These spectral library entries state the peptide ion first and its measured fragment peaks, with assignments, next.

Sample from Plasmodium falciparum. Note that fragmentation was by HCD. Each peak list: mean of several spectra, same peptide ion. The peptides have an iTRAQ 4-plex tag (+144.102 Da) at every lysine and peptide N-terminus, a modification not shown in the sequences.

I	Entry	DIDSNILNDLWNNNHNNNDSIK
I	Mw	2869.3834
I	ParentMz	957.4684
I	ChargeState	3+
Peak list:
  110.070, 32 = Imm-H
  136.074, 26
  145.108, 17 = tag ion
  159.090, 41 = Imm-W
  173.525, 12
  184.072, 15 = internal SN-H2O
  188.149, 16
  201.122, 11 = internal SI
  202.083, 18 = internal SN
  226.081, 12
  228.135, 14 = internal NI
  229.093, 19 = internal NN
  230.077, 15 = internal ND
  243.107, 10
  252.108, 10 = internal NH
  260.136, 65 = b(1)
  291.215, 100 = y(1)
  315.164, 9 = internal SNI
  330.139, 11
  343.159, 26 = internal LND
  345.227, 15 = a(2)
  404.300, 20 = y(2)
  487.774, 17
  488.247, 95 = b(3)
  490.245, 24
  491.332, 65 = y(3)
  543.277, 15 = y(8)^2+
  544.318, 19
  557.270, 13 = b(4)-H2O
  572.780, 10
  575.276, 23 = b(4)
  603.329, 17
  657.315, 10 = y(10)^2+
  661.324, 9 = a(5)
  671.312, 26 = b(5)-H2O
  672.304, 9 = b(5)-NH3
  689.323, 91 = b(5)
  705.823, 9 = y(11)-NH3^2+
  714.834, 9
  720.403, 14 = y(5)
  732.373, 22
  774.411, 13 = a(6)
  798.863, 10 = y(12)-NH3^2+
  802.407, 66 = b(6)
  807.876, 10
  834.443, 21 = y(6)
  846.415, 27
  847.404, 11
  863.916, 11 = y(13)^2+
  915.498, 12 = b(7)
  924.435, 22
  931.458, 12 = y(7)-NH3
  940.433, 9
  946.123, 21
  946.779, 10
  948.485, 29 = y(7)
  951.469, 15 = parent-H2O^3+
  951.795, 51 = parent-NH3^3+
  1009.483, 17
  1026.981, 12
  1034.993, 12 = y(16)^2+
  1085.542, 12 = y(8)
  1144.563, 20 = b(9)
  1192.074, 9 = y(19)^2+
END
Est. probability: 0.99

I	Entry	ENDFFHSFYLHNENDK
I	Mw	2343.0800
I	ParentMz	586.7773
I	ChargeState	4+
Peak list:
  110.072, 100 = Imm-H
  127.087, 4
  129.103, 2
  136.076, 19 = Imm-Y
  145.109, 14 = tag ion
  166.062, 2
  175.120, 2
  183.113, 2
  183.150, 2
  200.140, 4
  207.089, 2 = internal HS-H2O
  207.113, 6 = internal SF-CO
  216.099, 2
  223.156, 2 = internal LH-CO
  225.099, 5 = internal HS
  226.083, 2
  228.135, 2
  228.183, 4
  235.109, 5 = internal SF
  246.158, 2 = a(1)
  251.152, 3 = internal LH
  252.110, 4 = internal HN
  274.153, 4 = b(1)
  283.146, 2
  285.137, 2 = internal FH
  291.216, 45 = y(1)
  362.254, 3
  373.222, 3
  388.197, 3 = b(2)
  398.173, 4 = internal SFY
  405.260, 2
  406.243, 6 = y(2)
  442.208, 3 = y(6)-NH3^2+
  449.285, 8
  450.721, 6 = y(6)^2+
  453.718, 2
  467.715, 9 = b(6)^2+
  488.250, 12
  497.234, 2
  501.223, 2
  502.225, 13 = b(7)-H2O^2+
  503.224, 40 = b(3)
  503.259, 2 = y(3)-NH3
  511.230, 14 = b(7)^2+
  520.288, 9 = y(3)
  561.763, 5
  562.370, 3
  570.768, 3
  575.761, 8 = b(8)-H2O^2+
  584.766, 4 = b(8)^2+
  601.333, 2
  622.298, 4 = a(4)
  631.319, 4 = y(4)-H2O
  648.323, 2
  649.332, 5 = y(4)
  650.291, 15 = b(4)
  657.294, 2 = b(9)-H2O^2+
  666.298, 4 = b(9)^2+
  705.847, 2 = y(10)^2+
  746.348, 3 = y(5)-NH3
  763.375, 9 = y(5)
  769.369, 3 = a(5)
  797.362, 11 = b(5)
  900.435, 3 = y(6)
END
Est. probability: 0.99

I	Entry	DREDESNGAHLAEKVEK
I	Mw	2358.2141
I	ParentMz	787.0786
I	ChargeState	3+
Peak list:
  110.071, 14 = Imm-H
  136.075, 6
  145.108, 11 = tag ion
  173.526, 5
  291.215, 37 = y(1)
  374.214, 9
  387.246, 11
  396.264, 24 = y(4)^2+
  402.248, 22 = y(2)-H2O
  415.242, 23
  416.238, 5 = b(2)
  420.257, 20 = y(2)
  425.775, 5
  441.258, 6
  459.269, 19
  460.786, 5 = y(5)^2+
  496.207, 11
  496.304, 22 = y(6)^2+
  501.315, 9 = y(3)-H2O
  519.327, 31 = y(3)
  544.356, 8
  552.846, 34 = y(7)^2+
  560.235, 14
  566.351, 13
  572.352, 81 = internal AEKV
  578.290, 10
  605.761, 8
  614.768, 41
  619.760, 7 = b(10)-NH3^2+
  620.257, 9 = b(10)-NH3^2+ 13C
  621.376, 44 = y(8)^2+
  628.272, 5 = b(10)^2+
  628.766, 70
  628.872, 12
  630.401, 7
  660.306, 39 = b(4)
  668.383, 5
  675.734, 13
  684.402, 5
  684.904, 8
  685.307, 6
  685.405, 100 = y(10)^2+
  685.807, 7
  701.030, 39
  732.368, 5
  743.423, 6
  745.432, 9
  771.411, 10
  773.733, 7
  781.065, 10
  781.401, 32 = parent-NH3^3+
  781.734, 51 = parent-NH3^3+ 13C
  789.354, 6 = b(5)
  791.522, 11 = y(4)
  841.949, 8 = y(13)-NH3^2+
  850.959, 8
  851.460, 12
  894.389, 13
  920.562, 11 = y(5)
  921.444, 8
  991.410, 37
  991.600, 28 = y(6)
  1045.010, 5
  1119.467, 8
END
Est. probability: 0.99